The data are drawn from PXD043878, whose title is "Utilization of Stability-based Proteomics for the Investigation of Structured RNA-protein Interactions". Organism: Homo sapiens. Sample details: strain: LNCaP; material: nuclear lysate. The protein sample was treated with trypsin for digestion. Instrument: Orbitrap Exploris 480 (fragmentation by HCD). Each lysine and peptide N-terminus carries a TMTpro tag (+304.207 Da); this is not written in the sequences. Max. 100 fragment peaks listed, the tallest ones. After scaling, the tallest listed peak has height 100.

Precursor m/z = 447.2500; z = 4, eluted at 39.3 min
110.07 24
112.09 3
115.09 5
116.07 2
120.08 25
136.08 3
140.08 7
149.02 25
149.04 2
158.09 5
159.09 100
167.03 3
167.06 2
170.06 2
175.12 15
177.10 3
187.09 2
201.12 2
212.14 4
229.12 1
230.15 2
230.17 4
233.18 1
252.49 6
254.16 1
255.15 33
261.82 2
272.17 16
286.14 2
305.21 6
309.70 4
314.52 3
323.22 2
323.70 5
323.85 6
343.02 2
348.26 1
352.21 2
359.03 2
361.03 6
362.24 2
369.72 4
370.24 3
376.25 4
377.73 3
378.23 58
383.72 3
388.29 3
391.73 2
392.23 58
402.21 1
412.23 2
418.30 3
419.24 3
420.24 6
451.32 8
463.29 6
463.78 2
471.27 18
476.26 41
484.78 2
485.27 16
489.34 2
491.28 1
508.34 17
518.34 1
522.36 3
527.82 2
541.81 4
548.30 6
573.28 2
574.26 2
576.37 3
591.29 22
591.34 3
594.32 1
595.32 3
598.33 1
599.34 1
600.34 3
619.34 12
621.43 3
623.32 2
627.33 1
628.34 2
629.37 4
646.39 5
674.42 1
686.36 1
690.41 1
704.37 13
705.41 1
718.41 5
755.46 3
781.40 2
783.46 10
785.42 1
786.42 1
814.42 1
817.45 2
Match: RGQHWLLDGFPR - 0.99
Modified residues: only the fixed ones | Formula: C76[13C]7H125N23[15N]2O19 | Calculated mass: 1784.9759 Da | Explained intensity: 59% | Protein match: Adenylate kinase 4, mitochondrial (AK4, P27144) | Protein positions: 81-92 | Species: Homo sapiens | Order not shown by the fragments: R1-G2
Annotated peaks: imm W at 159.09; b4^2+ at 392.23; y4 at 476.26; y2-NH3 at 255.15; imm F at 120.08; imm H at 110.07; y5 at 591.29; b5^2+ at 485.27; y2 at 272.17; y1 at 175.12; y6 at 704.37; b4 at 783.46; tag ion at 305.21; b5^3+ at 323.85; b3^2+ at 323.70; y1-NH3 at 158.09; b3 at 646.39; b6^2+ at 541.81; b3-NH3 at 629.37; a4 at 755.46; b4-NH3^2+ at 383.72; imm R-NH3 at 112.09; y3 at 419.24; internal-LDG at 286.14; b4^3+ at 261.82; y7 at 817.45; y5-H2O at 573.28; y5-NH3 at 574.26; internal-LD-CO at 201.12; y3-NH3 at 402.21; internal-LD at 229.12; b2 at 518.34; y2-H2O at 254.16; y6-H2O at 686.36